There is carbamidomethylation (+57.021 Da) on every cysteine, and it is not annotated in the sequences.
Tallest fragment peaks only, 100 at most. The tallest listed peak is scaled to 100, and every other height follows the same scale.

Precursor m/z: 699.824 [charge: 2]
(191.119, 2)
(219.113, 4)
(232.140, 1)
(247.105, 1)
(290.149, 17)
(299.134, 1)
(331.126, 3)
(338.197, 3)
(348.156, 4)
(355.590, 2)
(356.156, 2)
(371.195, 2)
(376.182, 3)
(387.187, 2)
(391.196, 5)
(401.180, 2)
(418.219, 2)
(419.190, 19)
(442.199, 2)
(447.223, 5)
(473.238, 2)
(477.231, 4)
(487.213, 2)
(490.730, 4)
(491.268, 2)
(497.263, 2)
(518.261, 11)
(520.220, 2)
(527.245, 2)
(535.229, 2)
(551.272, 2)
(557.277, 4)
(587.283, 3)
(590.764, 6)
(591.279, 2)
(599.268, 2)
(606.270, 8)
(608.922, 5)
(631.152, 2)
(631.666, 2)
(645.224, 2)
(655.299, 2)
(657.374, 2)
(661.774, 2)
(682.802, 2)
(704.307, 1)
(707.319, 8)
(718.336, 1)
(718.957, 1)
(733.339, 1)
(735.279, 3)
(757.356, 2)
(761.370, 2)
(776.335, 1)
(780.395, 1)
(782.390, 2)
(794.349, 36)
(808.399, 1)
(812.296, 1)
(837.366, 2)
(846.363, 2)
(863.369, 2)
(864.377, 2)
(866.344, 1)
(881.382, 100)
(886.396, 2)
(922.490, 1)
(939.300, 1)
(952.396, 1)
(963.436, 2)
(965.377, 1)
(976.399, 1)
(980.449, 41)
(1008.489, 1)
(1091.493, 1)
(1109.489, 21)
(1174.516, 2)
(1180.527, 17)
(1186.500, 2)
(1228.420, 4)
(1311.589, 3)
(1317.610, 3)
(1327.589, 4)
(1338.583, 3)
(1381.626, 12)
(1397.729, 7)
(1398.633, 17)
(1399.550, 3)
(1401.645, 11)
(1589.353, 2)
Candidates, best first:
  AFAEVSSTETNDK 99%
Calculated monoisotopic mass: 1397.6311 Da; Share of listed intensity explained: 72%; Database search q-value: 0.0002; Source protein: Kinesin-like protein KIF15 (Kif15, Q6P9L6); Neutral mass: 1397.633 Da
Fragment ions: a2 191.119, b2 219.113, b3 290.149, internal-TND 331.126, internal-FAE 348.156, y3 376.182, internal-AEVS 387.187, a4 391.196, b4-H2O 401.180, b4 419.190, internal-FAEV 447.223, y4 477.231, y9++ 490.730, b5 518.261, b6-H2O 587.283, y11++ 590.764, y5 606.270, y12-H2O++ 655.299, y6 707.319, y7-H2O 776.335, y7 794.349, y8-H2O 863.369, y8 881.382, y9-NH3 963.436, y9 980.449, y10-H2O 1091.493, y10 1109.489, y11 1180.527, y12 1327.589, precursor 1398.633

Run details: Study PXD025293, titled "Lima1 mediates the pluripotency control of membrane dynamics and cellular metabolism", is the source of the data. The sample derives from Mus musculus. Sample conditions: treatment: proximity-dependent biotinylation of Lima1 interactors; extract: anti-biotin antibody enrichment of biotinylated peptides. Peptides were generated by digestion with trypsin. MS instrument: timsTOF Pro. Charge deconvolution was applied to those fragments whose charge was readable.